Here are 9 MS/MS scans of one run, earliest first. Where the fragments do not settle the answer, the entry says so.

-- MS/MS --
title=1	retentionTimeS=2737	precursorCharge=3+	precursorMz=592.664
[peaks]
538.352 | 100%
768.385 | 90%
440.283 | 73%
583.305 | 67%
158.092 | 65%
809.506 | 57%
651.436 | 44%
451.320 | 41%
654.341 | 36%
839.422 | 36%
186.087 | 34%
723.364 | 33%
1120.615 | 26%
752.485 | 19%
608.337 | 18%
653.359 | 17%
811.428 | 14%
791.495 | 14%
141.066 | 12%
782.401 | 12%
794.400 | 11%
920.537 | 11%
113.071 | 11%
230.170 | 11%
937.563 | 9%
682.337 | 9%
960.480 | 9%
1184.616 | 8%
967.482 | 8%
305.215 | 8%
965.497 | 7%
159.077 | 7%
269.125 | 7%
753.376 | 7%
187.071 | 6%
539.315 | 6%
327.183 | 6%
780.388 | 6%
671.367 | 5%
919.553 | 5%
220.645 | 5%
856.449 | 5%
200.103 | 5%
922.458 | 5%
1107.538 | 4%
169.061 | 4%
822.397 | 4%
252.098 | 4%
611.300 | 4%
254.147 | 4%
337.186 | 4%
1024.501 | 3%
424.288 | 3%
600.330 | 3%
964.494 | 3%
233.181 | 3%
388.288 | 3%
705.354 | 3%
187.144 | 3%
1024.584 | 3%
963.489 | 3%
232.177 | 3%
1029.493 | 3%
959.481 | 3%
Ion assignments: none made
Peptide matches: no reliable match
Measured neutral mass: 1774.970 Da

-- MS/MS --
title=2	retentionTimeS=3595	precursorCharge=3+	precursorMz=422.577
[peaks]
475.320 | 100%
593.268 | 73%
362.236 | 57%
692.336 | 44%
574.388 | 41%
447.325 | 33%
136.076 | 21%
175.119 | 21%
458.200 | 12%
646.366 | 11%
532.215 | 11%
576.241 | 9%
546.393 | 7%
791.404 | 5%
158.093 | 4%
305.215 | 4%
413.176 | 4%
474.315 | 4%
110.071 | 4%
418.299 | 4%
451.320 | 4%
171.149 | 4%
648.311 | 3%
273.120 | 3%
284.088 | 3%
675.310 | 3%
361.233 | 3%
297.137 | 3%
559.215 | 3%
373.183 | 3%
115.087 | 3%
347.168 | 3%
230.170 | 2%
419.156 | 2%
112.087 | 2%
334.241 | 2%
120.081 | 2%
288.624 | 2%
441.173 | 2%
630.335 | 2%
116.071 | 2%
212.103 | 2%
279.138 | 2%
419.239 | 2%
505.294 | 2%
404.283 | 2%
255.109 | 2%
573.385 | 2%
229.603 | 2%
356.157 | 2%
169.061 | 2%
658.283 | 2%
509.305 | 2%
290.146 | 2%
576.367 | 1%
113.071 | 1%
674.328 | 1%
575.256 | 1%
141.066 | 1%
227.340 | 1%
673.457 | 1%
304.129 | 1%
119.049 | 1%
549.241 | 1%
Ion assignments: {"y_1+": 175.119, "y_2+": 290.146, "y_3+": 347.168, "y_5+": 593.268, "y_5++": 297.137, "y_6+": 692.336, "y_7+": 791.404, "b_1+": 362.236, "b_2+": 475.320, "b_3+": 574.388, "b_4+": 673.457, "y_1-NH3+": 158.093, "y_2-NH3+": 273.120, "y_4-NH3+": 413.176, "y_5-H2O+": 575.256, "y_5-NH3+": 576.241, "y_5-NH3++": 288.624, "y_6-H2O+": 674.328, "y_6-NH3+": 675.310, "a_1+": 334.241, "a_2+": 447.325, "a_3+": 546.393, "int T(-h2o)G-CO": 113.071, "int T(-h2o)G": 141.066, "int YT(-h2o)G": 304.129, "int YT(-h2o)GD": 419.156, "R-NH3 immonium": 112.087, "Y immonium": 136.076, "tag ion": 305.215}
Peptide matches:
1) (tmtpro)-GIVVYT(-h2o)GDR	90%
Molecular formula: C51[13C]7H93N13[15N]2O16
Backbone bonds with an ion: 7 of 8
Measured neutral mass: 1264.709 Da

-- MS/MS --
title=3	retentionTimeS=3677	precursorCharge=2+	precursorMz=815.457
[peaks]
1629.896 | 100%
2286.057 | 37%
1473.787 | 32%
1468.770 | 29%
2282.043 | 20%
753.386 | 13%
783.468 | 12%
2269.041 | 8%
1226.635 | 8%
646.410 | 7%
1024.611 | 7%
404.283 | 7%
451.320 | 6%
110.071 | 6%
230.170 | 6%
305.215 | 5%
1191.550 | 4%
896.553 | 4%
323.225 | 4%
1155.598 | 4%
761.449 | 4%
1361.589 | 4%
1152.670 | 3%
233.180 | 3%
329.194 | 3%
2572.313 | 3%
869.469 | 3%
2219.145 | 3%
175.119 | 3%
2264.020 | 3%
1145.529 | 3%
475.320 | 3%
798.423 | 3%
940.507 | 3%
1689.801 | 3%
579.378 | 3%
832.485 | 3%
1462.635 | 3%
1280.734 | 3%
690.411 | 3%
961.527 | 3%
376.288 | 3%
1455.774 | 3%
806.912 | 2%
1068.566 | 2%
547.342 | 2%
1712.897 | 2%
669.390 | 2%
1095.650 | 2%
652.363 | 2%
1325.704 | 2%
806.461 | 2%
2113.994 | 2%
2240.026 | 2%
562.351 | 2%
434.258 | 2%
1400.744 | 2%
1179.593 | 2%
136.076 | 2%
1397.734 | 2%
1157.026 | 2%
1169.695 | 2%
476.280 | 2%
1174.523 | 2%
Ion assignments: {"y_1+": 451.320, "y_2+": 669.390, "y_4+": 869.469, "y_5+": 940.507, "y_7+": 1068.566, "y_8+": 1155.598, "y_9+": 1226.635, "b_1+": 404.283, "b_2+": 475.320, "b_3+": 562.351, "b_5+": 690.411, "b_6+": 761.449, "b_7+": 832.485, "b_8+": 961.527, "b_9+": 1179.593, "y_2-NH3+": 652.363, "a_1+": 376.288, "parent-H2O++": 806.461, "tag ion": 305.215}
Peptide matches:
1) (tmtpro)-VASGAAAEW(diox)K(tmtpro)	40%
2) none of these	60%
Measured neutral mass: 1628.899 Da

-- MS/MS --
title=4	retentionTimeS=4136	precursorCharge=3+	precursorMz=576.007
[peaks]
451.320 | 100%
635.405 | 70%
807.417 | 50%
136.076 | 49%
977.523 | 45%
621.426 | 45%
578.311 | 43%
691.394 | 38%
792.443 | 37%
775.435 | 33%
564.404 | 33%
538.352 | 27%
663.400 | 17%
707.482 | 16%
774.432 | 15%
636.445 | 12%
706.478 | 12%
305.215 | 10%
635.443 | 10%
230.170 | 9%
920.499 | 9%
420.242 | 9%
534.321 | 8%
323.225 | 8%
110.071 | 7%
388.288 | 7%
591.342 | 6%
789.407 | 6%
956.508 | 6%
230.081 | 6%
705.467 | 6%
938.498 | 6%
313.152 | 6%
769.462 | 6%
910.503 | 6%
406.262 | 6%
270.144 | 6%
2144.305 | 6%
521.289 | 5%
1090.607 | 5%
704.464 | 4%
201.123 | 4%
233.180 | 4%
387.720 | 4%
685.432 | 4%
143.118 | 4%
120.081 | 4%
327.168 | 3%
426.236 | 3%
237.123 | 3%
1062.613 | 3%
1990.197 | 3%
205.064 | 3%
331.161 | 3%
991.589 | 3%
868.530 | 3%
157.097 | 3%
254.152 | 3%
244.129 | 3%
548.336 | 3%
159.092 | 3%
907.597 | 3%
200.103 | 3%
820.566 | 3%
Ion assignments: {"y_1+": 451.320, "y_2+": 538.352, "y_3+": 635.405, "b_1+": 406.262, "b_2+": 534.321, "b_3+": 591.342, "b_5+": 807.417, "b_6+": 920.499, "b_7+": 977.523, "b_8+": 1090.607, "b_5-H2O+": 789.407, "a_8+": 1062.613, "tag ion": 305.215}
Peptide matches:
1) (tmtpro)-TQGTDLGLPSK(tmtpro) selected as M+1	99%
Molecular formula: C63[13C]14H131N15[15N]4O24
Backbone bonds with an ion: 9 of 10
Measured neutral mass: 1724.999 Da (M+1 peak)

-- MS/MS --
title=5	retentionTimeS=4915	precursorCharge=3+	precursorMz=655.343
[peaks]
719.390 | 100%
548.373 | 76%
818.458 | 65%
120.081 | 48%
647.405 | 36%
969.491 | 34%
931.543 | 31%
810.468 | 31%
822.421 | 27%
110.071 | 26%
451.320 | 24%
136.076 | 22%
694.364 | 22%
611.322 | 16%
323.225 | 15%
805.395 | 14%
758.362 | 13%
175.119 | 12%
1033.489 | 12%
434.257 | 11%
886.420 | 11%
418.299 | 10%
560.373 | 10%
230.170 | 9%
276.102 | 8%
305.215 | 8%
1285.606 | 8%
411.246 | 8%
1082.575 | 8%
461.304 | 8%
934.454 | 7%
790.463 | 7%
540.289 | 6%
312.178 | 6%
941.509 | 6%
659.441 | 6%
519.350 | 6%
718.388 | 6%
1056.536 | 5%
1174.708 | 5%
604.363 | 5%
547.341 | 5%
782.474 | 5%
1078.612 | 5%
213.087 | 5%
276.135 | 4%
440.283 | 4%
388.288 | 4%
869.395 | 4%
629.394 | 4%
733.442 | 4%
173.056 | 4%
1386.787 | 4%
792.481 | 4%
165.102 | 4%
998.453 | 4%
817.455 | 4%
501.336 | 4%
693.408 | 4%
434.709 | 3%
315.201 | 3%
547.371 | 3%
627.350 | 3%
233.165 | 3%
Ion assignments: {"y_1+": 451.320, "y_2+": 548.373, "b_1+": 418.299, "b_2+": 519.350, "b_3+": 647.405, "b_4+": 810.468, "b_5+": 941.509, "b_6+": 1056.536, "b_9+": 1285.606, "b_2-H2O+": 501.336, "b_3-H2O+": 629.394, "a_4+": 782.474, "Y immonium": 136.076, "tag ion": 305.215}
Peptide matches:
1) (tmtpro)-LTQYMDGN(deam)GMPK(tmtpro)	95%
Molecular formula: C73[13C]14H140N16[15N]4O26S2
Backbone bonds with an ion: 9 of 11
Measured neutral mass: 1963.007 Da

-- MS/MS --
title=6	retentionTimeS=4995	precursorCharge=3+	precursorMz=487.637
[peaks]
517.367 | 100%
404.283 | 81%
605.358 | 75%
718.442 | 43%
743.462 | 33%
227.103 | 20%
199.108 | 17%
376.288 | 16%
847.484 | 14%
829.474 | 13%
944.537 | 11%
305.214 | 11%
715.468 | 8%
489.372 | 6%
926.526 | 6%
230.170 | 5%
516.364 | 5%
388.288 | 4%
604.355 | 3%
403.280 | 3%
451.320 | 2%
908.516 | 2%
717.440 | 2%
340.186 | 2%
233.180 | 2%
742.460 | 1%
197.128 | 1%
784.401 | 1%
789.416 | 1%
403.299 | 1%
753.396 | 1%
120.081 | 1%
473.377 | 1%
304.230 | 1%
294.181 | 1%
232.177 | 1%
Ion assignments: {"y_1+": 451.320, "y_3+": 605.358, "y_4+": 718.442, "y_5+": 847.484, "y_6+": 944.537, "b_1+": 404.283, "b_2+": 517.367, "b_4+": 743.462, "y_5-H2O+": 829.474, "y_6-H2O+": 926.526, "a_1+": 376.288, "a_2+": 489.372, "a_4+": 715.468, "int PE-CO": 199.108, "int PE": 227.103, "int IPE": 340.186, "tag ion": 305.214}
Peptide matches:
1) (tmtpro)-VIPELN(-nh3)GK(tmtpro)	75%
2) none of these	25%
Measured neutral mass: 1459.889 Da

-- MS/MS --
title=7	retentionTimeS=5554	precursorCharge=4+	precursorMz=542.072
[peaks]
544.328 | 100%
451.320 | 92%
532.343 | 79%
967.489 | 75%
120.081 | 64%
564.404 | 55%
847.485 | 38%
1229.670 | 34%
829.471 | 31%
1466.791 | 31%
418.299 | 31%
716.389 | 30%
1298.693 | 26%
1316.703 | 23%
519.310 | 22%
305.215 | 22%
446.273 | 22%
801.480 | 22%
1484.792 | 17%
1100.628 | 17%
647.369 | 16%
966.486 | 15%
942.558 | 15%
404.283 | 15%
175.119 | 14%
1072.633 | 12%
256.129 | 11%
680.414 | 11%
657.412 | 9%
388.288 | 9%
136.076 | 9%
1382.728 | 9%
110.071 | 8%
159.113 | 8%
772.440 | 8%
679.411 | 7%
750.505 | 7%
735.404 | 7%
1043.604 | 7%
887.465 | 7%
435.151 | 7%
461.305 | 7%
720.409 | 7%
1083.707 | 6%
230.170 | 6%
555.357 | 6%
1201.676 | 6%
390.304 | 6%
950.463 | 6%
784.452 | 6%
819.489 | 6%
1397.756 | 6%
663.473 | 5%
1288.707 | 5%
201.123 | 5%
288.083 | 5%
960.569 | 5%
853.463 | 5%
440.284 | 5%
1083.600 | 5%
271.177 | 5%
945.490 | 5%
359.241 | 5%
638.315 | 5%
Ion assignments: none made
Peptide matches: none found
Measured neutral mass: 2164.259 Da

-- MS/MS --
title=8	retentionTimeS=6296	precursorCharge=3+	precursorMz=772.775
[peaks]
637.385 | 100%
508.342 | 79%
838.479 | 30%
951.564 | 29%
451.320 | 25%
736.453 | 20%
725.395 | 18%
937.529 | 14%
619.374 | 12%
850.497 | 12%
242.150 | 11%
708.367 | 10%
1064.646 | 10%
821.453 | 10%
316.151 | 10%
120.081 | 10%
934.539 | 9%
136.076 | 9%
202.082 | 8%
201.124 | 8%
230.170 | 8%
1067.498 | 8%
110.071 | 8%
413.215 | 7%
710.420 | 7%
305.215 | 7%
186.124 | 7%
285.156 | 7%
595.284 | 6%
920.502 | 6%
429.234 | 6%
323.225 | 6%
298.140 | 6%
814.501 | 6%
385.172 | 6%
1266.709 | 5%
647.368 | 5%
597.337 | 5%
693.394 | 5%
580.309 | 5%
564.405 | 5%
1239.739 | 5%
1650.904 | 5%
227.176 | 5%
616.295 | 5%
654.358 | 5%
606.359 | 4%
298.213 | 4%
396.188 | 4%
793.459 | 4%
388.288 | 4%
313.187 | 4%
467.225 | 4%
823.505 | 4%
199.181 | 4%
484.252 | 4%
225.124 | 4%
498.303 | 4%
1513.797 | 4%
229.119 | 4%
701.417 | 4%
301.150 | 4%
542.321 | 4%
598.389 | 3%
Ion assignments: {"y_1+": 451.320, "y_2+": 508.342, "y_3+": 637.385, "y_4+": 736.453, "y_5+": 850.497, "y_6+": 937.529, "b_2+": 242.150, "b_4+": 413.215, "b_6+": 654.358, "b_7+": 725.395, "b_8+": 838.479, "b_9+": 951.564, "b_10+": 1064.646, "b_12+": 1266.709, "y_3-H2O+": 619.374, "y_6-NH3+": 920.502, "b_2-NH3+": 225.124, "b_4-NH3+": 396.188, "b_7-NH3+": 708.367, "b_8-NH3+": 821.453, "b_9-NH3+": 934.539, "int LL-CO": 199.181, "int IS": 201.124, "int SN": 202.082, "int LL": 227.176, "int DL": 229.119, "int NGL": 285.156, "int ISD-H2O": 298.140, "int ALL": 298.213, "int SNV": 301.150, "int LQA": 313.187, "int ISD": 316.151, "int LISD": 429.234, "tag ion": 305.215}
Peptide matches:
1) LQNGLQALLISDLSNVEGK(tmtpro)	99%
Molecular formula: C95[13C]7H175N25[15N]2O33
Backbone bonds with an ion: 14 of 18
Measured neutral mass: 2315.303 Da

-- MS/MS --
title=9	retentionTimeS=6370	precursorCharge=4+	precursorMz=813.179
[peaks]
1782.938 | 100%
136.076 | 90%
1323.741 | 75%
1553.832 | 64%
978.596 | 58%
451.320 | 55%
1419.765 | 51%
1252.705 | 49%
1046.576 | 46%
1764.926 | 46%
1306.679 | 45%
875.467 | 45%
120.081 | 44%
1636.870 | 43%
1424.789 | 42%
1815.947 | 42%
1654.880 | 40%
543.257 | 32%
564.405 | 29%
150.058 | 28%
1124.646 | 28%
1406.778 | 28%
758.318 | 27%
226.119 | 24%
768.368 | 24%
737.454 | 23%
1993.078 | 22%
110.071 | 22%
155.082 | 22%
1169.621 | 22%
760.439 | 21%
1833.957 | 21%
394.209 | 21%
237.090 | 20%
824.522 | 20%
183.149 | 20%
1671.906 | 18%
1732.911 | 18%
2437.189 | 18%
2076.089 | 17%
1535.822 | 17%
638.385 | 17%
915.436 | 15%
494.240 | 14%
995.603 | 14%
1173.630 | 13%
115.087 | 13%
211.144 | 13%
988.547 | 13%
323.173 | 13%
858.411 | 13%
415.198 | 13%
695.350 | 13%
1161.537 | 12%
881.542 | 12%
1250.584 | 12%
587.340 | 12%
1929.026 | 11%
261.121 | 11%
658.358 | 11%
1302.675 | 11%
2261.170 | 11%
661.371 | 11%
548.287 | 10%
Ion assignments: {"y_4+": 548.287, "y_5+": 661.371, "y_6+": 760.439, "y_7+": 875.467, "y_8+": 988.547, "y_10+": 1173.630, "y_11+": 1302.675, "b_3+": 638.385, "b_4+": 737.454, "b_8+": 1169.621, "b_9+": 1306.679, "b_10+": 1419.765, "b_14+": 1833.957, "b_15-H2O+": 1929.026, "H immonium": 110.071, "Y immonium": 136.076}
Peptide matches:
1) (tmtpro)-YGLVMTEAHLPSQ(deam)TLEQGLDVLEIMR selected as M+1	70%
2) (tmtpro)-YGLVMTEAHLPSQTLEQGLDVLEIMR selected as M+2	20%
Measured neutral mass: 3248.687 Da (M+1 peak)

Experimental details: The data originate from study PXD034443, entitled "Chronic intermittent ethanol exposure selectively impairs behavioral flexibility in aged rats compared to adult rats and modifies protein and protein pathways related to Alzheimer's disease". The sample comes from Rattus norvegicus. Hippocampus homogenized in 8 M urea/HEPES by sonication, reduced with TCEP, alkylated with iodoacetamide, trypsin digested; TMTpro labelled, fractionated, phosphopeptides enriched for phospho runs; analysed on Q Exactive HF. Recorded for this sample: material: hippocampus; time: young adult (8 weeks old at start); tmt mix: ethanol gavage and water gavage rats; fraction: 4. Proteins were subjected to digestion with trypsin. Instrument: Q Exactive HF.